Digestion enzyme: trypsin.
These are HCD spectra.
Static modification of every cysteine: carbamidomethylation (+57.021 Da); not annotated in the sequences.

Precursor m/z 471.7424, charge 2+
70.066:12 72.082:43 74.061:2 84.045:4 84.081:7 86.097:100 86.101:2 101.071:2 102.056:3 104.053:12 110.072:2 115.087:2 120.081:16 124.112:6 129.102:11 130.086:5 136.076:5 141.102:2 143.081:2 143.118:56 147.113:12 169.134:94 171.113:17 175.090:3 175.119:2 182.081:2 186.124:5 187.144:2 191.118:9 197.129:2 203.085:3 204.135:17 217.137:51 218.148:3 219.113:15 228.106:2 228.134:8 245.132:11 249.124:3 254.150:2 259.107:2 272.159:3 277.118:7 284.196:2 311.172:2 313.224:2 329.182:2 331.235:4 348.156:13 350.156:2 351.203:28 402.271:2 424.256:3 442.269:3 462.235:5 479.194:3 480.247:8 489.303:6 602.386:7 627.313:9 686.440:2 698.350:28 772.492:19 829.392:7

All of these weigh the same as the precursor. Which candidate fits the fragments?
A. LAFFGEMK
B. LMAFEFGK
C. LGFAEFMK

Answer: B

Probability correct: 99%
Fragment matches: 147.113 y1, 204.135 y2, 351.203 y3, 480.247 y4, 627.313 y5, 698.350 y6, 829.392 y7, 245.132 b2, 129.102 y1-18, 130.086 y1-17, 186.124 y2-18, 462.235 y4-18, 217.137 a2, 175.090 internal MA-28, 191.118 internal AF-28, 203.085 internal MA, 219.113 internal AF, 249.124 internal FE-28, 259.107 internal FE-18, 277.118 internal FE, 348.156 internal AFE, 350.156 internal MAF, 479.194 internal MAFE, 84.045 imm. E-18, 84.081 imm. K-17, 86.097 imm. L/I, 102.056 imm. E, 104.053 imm. M, 120.081 imm. F
Probable co-eluting peptide: AVGLLSALAK/2 at m/z 471.80, with 171.113 b2, 218.148 y2, 228.134 b3, 331.235 y3, 402.271 y4, 489.303 y5, 602.386 y6, 772.492 y8